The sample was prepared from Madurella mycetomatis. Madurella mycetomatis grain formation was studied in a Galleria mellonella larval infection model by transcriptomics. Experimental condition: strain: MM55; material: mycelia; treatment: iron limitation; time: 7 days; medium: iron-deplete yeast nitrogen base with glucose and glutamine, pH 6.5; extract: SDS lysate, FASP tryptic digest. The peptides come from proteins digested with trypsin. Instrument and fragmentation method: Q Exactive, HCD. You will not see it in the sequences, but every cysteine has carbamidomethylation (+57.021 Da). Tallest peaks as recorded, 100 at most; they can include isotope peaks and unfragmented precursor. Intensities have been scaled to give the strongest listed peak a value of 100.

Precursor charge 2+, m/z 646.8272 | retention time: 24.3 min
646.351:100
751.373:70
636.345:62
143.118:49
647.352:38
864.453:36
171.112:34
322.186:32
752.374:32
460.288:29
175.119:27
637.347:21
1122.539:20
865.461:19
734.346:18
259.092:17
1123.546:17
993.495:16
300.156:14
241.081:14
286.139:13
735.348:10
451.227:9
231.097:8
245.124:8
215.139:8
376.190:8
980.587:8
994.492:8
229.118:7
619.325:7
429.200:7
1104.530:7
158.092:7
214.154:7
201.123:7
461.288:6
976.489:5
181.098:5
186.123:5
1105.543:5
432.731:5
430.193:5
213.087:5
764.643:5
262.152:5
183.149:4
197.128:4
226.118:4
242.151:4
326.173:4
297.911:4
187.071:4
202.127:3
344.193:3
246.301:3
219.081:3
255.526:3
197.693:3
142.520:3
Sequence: AVEELN(deam)GKEFR
Match confidence: confident, 99%
Precursor error: -0.8 ppm
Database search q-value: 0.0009
Organism: Madurella mycetomatis
Explained peaks: y1 (175.119), y2 (322.186), y3 (451.227), y5 (636.345), y6 (751.373), y6^2+ (376.190), y7 (864.453), y7^2+ (432.731), y8 (993.495), y9 (1122.539), b2 (171.112), b3 (300.156), b4 (429.200), y1-NH3 (158.092), y5-NH3 (619.325), y6-NH3 (734.346), y9-H2O (1104.530), a2 (143.118), int. GK (186.123), int. VE-CO (201.123), int. VE (229.118), int. EE-CO (231.097), int. EE-H2O (241.081), int. EE (259.092), int. LN(deam)G (286.139), int. N(deam)GKE (430.193), y5 isotope (637.347), y6-NH3 isotope (735.348), y6 isotope (752.374), y7 isotope (865.461), y8 isotope (994.492), y9-H2O isotope (1105.543), y9 isotope (1123.546)